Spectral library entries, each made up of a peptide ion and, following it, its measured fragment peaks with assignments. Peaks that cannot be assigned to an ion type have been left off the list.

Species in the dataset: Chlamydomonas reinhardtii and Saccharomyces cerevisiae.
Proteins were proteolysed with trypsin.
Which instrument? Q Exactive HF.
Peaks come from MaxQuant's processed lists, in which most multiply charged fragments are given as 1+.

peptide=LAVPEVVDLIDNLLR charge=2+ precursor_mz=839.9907
m/z: 157.134; Int: 0.087 = a2+ / m/z: 175.120; Int: 0.132 = y1+ / m/z: 185.129; Int: 0.442 = b2+ /
m/z: 199.108; Int: 0.148 = int. PE-CO / m/z: 227.103; Int: 0.514 = int. PE / m/z: 284.195; Int: 0.036 = b3+ /
m/z: 288.205; Int: 0.049 = y2+ / m/z: 326.171; Int: 0.437 = int. VPE / m/z: 425.241; Int: 0.094 = int. VPEV /
m/z: 515.329; Int: 0.182 = y4+ / m/z: 540.268; Int: 0.107 = int. PEVVD / m/z: 630.358; Int: 0.181 = y5+ /
m/z: 743.443; Int: 0.261 = y6+ / m/z: 856.526; Int: 0.313 = y7+ / m/z: 971.551; Int: 0.586 = y8+ /
m/z: 1070.623; Int: 0.534 = y9+ / m/z: 1169.687; Int: 0.270 = y10+ / m/z: 1298.738; Int: 0.158 = y11+ /
m/z: 1395.784; Int: 1.000 = y12+
Reliability: firm